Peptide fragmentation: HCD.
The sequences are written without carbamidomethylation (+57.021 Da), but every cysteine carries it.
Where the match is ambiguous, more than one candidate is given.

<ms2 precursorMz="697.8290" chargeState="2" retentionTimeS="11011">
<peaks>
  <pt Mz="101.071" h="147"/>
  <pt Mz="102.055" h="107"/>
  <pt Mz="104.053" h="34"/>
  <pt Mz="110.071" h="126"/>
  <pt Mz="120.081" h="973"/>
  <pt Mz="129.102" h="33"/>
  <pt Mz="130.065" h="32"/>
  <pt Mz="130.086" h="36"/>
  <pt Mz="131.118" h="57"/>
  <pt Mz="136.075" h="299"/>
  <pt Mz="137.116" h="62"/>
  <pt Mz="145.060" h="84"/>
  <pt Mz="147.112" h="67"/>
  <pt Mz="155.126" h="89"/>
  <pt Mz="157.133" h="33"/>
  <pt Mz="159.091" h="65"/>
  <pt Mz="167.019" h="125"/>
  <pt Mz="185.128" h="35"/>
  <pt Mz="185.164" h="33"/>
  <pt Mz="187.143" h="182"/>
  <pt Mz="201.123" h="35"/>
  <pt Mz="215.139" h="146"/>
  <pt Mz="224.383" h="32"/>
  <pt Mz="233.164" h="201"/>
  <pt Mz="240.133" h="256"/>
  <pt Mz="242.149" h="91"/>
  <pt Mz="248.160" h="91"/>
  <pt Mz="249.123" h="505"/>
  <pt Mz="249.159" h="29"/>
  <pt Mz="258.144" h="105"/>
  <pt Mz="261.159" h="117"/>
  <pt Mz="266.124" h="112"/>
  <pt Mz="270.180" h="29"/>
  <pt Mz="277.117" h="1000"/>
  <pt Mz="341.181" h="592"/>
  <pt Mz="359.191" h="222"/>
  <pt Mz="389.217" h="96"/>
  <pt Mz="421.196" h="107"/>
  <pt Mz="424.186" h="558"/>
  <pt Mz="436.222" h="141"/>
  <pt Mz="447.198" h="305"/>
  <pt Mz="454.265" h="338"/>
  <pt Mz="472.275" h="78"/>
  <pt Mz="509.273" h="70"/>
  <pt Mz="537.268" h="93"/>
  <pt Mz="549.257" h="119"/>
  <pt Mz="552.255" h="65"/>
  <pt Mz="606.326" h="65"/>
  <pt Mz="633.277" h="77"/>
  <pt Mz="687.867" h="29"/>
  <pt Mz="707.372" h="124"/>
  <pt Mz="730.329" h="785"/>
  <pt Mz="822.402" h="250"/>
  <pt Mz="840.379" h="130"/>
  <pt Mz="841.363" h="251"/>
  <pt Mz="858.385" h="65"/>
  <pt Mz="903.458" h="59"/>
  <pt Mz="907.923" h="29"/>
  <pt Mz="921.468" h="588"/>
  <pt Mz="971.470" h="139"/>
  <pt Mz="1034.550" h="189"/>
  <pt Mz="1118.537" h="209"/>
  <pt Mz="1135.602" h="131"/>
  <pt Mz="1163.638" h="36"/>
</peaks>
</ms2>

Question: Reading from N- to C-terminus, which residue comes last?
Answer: The residue is tyrosine (Y).

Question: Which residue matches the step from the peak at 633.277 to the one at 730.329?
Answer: Peak-to-peak difference 97.052; matches proline (P), residue mass 97.053.

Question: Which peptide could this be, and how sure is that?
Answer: FEFLQPWHQY (prob. 99%)

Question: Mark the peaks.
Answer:
y3 +HQY 447.198
y4 +W 633.277
y5 +P 730.329
y6 +Q 858.385
y7 +L 971.470
y8 +F 1118.537
b2 +FE 277.117
b3 +F 424.186
b4 +L 537.268
y6-NH3 841.363
a2 249.123
a4 509.273
internal FL-CO 233.164
internal LQ 242.149
internal FL 261.159
internal HQ 266.124
internal FLQ 389.217
internal PWH 421.196
internal QPWH 549.257
immonium Q 101.071
immonium E 102.055
immonium H 110.071
immonium F 120.081
immonium Y 136.075
immonium W 159.091

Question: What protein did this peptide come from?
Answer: Splicing factor, suppressor of white-apricot homolog (SFSWAP, Q12872), residues 486 to 495.

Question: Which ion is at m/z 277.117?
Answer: The identity of the m/z 277.117 peak is b2: the first 2 residues (FE), charge 1+.